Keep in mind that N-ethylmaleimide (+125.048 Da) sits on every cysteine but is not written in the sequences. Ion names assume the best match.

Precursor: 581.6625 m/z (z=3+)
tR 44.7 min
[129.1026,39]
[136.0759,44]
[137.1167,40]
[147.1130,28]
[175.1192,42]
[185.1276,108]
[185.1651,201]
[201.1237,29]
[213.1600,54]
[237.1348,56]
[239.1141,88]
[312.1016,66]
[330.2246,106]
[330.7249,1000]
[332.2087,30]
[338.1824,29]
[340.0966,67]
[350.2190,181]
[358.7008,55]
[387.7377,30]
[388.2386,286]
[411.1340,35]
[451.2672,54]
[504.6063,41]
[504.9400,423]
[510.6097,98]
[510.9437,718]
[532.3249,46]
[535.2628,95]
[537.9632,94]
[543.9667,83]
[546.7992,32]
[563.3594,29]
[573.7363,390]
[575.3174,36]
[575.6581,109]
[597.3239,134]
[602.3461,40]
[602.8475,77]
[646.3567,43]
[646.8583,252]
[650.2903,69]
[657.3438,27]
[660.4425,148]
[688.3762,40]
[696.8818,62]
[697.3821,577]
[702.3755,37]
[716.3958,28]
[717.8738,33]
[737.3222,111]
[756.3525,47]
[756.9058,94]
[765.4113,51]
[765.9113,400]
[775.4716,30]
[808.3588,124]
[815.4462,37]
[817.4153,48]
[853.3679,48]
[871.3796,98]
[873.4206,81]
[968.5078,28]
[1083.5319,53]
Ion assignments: 185.1276 -> y1 | 185.1651 -> a2 | 201.1237 -> int. TV | 213.1600 -> b2 | 237.1348 -> int. VH | 239.1141 -> int. HT | 330.7249 -> y5^2+ | 332.2087 -> b3-H2O | 338.1824 -> int. VHT | 350.2190 -> b3 | 388.2386 -> y6^2+ | 451.2672 -> b4 | 510.9437 -> y13^3+ | 532.3249 -> b5-H2O | 543.9667 -> y14^3+ | 546.7992 -> y9^2+ | 575.6581 -> precursor-H2O^3+ | 597.3239 -> y10^2+ | 646.8583 -> y11^2+ | 660.4425 -> y5 | 688.3762 -> y12-H2O^2+ | 697.3821 -> y12^2+ | 756.9058 -> y13-H2O^2+ | 765.9113 -> y13^2+ | 775.4716 -> y6 | 815.4462 -> y14^2+ | 968.5078 -> b9 | 1083.5319 -> b10
Peptide call: IVHTVTTTDDPVIR[Label:13C(6)15N(4)]R[Label:13C(6)15N(4)]
P(correct): 0.99
PTMs: a heavy SILAC label on R14 and a heavy SILAC label on R15
Elemental formula: C62[13C]12H127N15[15N]8O24
Calculated mass: 1741.9590 Da
Matched intensity: 64%
Cleavages seen: 9 of 14
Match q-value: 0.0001
Species: Drosophila melanogaster
Measured neutral mass: 1741.966 Da

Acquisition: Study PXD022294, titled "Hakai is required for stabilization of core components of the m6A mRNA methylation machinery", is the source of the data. Sample source (organism): Drosophila melanogaster. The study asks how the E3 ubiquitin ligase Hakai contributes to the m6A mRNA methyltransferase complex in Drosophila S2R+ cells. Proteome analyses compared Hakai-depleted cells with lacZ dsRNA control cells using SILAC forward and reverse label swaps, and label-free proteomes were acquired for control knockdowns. Experimental condition: strain: S2R+; material: cells; silac mix: Hakai knockdown (heavy) vs lacZ control knockdown (light), forward. Protease: trypsin. Fragment spectra were generated by HCD and measured on Q Exactive Plus.